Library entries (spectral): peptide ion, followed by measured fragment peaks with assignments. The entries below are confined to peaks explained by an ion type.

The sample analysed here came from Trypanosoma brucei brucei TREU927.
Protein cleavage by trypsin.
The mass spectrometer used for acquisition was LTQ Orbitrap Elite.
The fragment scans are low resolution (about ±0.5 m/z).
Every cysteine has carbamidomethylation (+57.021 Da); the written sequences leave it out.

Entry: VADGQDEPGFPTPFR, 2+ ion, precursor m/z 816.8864
[419.23:19] "y3"
[420.36:2] "y3 isotope"
[471.27:3] "b5"
[568.36:4] "b6-H2O"
[586.38:7] "b6"
[599.36:5] "y5-H2O"
[600.55:2] "y5-H2O isotope"
[617.39:75] "y5"
[618.40:14] "y5 isotope"
[687.42:3] "a7"
[697.35:13] "b7-H2O"
[715.32:23] "b7"
[716.36:4] "b7 isotope"
[731.90:8] "y13 2+"
[764.51:11] "y6"
[765.53:3] "y6 isotope"
[869.45:5] "b9"
[918.55:100] "y8"
[919.55:39] "y8 isotope"
[998.57:6] "b10-H2O"
[1016.50:33] "b10"
[1017.53:12] "b10 isotope"
[1029.58:3] "y9-H2O"
[1047.57:12] "y9"
[1048.64:7] "y9 isotope"
[1162.63:13] "y10"
[1163.61:6] "y10 isotope"
[1196.72:2] "b12-H2O"
[1214.70:9] "b12"
[1347.79:2] "y12"
[1458.78:2] "b14"
Assignment confidence: confident